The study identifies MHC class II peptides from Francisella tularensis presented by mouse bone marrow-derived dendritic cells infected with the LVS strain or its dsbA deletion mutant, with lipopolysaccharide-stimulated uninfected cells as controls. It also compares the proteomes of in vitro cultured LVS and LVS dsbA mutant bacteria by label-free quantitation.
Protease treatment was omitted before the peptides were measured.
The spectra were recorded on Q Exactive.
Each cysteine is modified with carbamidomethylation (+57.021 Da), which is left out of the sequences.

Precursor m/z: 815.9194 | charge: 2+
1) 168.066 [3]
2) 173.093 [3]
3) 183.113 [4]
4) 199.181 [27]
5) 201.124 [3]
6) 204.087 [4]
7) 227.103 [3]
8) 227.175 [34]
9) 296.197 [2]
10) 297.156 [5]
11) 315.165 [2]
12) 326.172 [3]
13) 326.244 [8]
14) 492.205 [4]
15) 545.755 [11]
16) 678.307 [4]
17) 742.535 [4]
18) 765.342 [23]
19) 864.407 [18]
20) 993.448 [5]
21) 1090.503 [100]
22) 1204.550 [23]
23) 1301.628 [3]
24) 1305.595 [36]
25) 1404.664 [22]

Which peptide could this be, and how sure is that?
IIVTNPEVSSVRDSD, 0.99

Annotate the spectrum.
y10 at 1090.503; y12 at 1305.595; b2 at 227.175; a2 at 199.181; y11 at 1204.550; y7 at 765.342; y13 at 1404.664; y8 at 864.407; y10^2+ at 545.755; b3 at 326.244; y9 at 993.448; internal VTN-H2O at 297.156; internal VT-H2O at 183.113; y4 at 492.205; y6 at 678.307; internal VT at 201.124; internal PE at 227.103; internal PEV at 326.172; internal VTN at 315.165

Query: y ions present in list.
y4, y6, y7, y8, y9, y10, y11, y12 and y13.

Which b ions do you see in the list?
b2 and b3.

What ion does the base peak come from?
m/z 1090.503 is due to y10, that is, the last 10 residues (PEVSSVRDSD), charge 1+.